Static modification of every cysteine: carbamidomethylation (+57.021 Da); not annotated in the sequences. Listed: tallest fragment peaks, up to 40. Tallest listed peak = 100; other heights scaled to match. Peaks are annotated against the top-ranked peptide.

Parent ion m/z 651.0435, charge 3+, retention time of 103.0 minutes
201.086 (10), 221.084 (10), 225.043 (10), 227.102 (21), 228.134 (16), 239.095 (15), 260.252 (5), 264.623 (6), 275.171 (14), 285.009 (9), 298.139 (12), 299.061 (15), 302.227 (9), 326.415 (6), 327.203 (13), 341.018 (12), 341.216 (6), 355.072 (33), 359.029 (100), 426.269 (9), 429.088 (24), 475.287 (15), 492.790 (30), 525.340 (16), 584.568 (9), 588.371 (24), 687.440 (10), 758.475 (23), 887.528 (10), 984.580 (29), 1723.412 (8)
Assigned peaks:
275.171,y3
475.287,y4
588.371,y5
687.440,y6
758.475,y7
887.528,y8
984.580,y9
492.790,y9++
426.269,b4
525.340,b5
298.139,internal-PEA
327.203,internal-VVQ
341.216,internal-QVL
Best hit: VVVQVLAEEPEAVLK[+72.0211]GAK 90%
Modified residues: lactylation on K15
Molecular formula: C88H151N21O28
Backbone bonds with an ion: 9 of 17
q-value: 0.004
Source protein: Fatty acid synthase (FASN, P49327)
Protein positions: 1852-1869
Taxon: Homo sapiens

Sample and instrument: Sampled organism(s): Homo sapiens. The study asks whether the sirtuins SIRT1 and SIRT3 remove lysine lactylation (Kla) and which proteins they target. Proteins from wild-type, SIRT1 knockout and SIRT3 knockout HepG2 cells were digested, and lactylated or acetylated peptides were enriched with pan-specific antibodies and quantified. Conditions of this sample: strain: HepG2; material: cells; health: hepatoblastoma; genotype: SIRT1 knockout; extract: lysine lactylation peptide enrichment (pan anti-Kla). Cleavage enzyme: trypsin. The mass spectrometer used was Q Exactive HF, with HCD as the fragmentation method.